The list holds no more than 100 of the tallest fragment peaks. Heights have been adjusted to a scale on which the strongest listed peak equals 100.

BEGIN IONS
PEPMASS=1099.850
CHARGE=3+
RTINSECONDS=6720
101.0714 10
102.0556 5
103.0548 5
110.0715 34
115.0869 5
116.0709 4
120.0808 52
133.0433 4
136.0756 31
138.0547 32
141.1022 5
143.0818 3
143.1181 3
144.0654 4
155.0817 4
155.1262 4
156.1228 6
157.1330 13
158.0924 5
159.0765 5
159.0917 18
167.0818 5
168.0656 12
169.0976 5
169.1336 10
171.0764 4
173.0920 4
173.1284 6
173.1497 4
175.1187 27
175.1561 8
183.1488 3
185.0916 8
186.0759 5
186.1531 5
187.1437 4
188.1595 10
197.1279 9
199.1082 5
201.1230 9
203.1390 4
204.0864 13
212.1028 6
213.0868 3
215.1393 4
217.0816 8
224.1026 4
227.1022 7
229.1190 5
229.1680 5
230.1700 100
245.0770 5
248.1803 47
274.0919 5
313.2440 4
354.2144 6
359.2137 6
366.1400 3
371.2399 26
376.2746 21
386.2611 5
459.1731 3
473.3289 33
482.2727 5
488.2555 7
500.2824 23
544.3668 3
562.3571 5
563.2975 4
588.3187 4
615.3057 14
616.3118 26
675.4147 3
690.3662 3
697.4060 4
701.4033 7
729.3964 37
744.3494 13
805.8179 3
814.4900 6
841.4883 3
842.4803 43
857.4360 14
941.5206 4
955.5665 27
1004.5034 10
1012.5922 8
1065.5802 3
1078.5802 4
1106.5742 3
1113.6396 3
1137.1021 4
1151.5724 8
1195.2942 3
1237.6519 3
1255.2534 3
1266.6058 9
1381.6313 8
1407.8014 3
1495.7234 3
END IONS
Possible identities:
1. (+229.16)-EEQLLLGTTDEDDDLDDFFLEDEPVR | 0.99
Formula: C140[13C]4H218N31[15N]O56; Explained intensity: 49%; Backbone bonds with an ion: 18 of 25; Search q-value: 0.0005; Organism: Bos taurus; Measured neutral mass: 3296.528 Da; Stretches of unproven order: T9-L15, P24-V25
Peaks accounted for:
m/z 230.1700: tag ion
m/z 120.0808: imm F
m/z 842.4803: b5
m/z 729.3964: b4
m/z 955.5665: b6
m/z 175.1187: y1
m/z 371.2399: y3
m/z 616.3118: b3
m/z 500.2824: y4
m/z 615.3057: y5
m/z 857.4360: y7
m/z 744.3494: y6
m/z 1004.5034: y8
m/z 101.0714: imm Q
m/z 1266.6058: y10
m/z 1381.6313: y11
m/z 1151.5724: y9
m/z 1012.5922: b7
m/z 701.4033: a4
m/z 488.2555: b2
m/z 354.2144: y3-NH3
m/z 814.4900: a5
m/z 359.2137: b1
m/z 102.0556: imm E
m/z 482.2727: y4-H2O
m/z 158.0924: y1-NH3
m/z 588.3187: a3
m/z 459.1731: int(DDDL)
m/z 1113.6396: b8

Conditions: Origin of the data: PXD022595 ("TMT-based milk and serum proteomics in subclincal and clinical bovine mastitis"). Sample species: Bos taurus. Experimental condition: material: serum. Proteolysis: trypsin. Note that the instrument was Q Exactive.